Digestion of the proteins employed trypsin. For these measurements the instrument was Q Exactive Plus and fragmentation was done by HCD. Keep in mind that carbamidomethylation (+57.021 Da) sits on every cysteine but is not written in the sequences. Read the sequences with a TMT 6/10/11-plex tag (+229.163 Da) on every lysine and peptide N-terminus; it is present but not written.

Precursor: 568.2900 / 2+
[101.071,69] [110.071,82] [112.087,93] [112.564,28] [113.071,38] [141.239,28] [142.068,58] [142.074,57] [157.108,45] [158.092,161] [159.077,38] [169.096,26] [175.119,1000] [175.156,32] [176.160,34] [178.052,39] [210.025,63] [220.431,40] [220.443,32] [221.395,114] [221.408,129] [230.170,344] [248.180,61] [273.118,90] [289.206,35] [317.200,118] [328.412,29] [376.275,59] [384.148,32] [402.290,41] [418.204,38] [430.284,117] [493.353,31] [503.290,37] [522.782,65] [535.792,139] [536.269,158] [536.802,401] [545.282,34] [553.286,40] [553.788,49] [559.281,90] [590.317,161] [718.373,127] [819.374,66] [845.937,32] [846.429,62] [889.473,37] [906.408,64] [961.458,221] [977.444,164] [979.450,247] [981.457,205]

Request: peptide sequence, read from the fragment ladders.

The precursor, m/z 568.2900 with charge state 2+, has neutral mass 1134.565 Da.

Stepping through the y ions from the C-terminus, beginning from water plus a proton (19.018):
y1 175.119: +156.101 = R
y3 418.204: +243.085 = tentatively D + Q, or E + N, or G + W, order unknown
y ion 819.374: +401.170 = a stretch of undetermined residues
MH+ - last y ion: 316.20 = S with the terminal +229.16

The b series goes from the N-terminus, and its starting value is a proton (1.007):
b1 317.200: +316.193 = S with the terminal +229.16
b2 430.284: +113.084 = L/I
b3 590.317: +160.033 = C(+57.02)
b4 718.373: +128.056 = Q
b5 846.429: +128.056 = Q
b6 961.458: +115.029 = D
Last b ion to whole peptide (MH+, less water): 156.10 = R

SLCQQDR matches; calculated mass 1134.565 Da. The masses do not tell L from I, so that choice is not read from the ladders.

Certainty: confident
Fragment matches: y1 = 175.119, cleaved tag = 230.170, b6 = 961.458, y1-NH3 = 158.092, b3 = 590.317, b4 = 718.373, b1 = 317.200, b2 = 430.284, imm(R-NH3) = 112.087, y2-NH3 = 273.118, precursor-H2O^2+ = 559.281, imm(Q) = 101.071, y6 = 819.374, b5 = 846.429, y1-H2O = 157.108, a2 = 402.290, y3 = 418.204, a1 = 289.206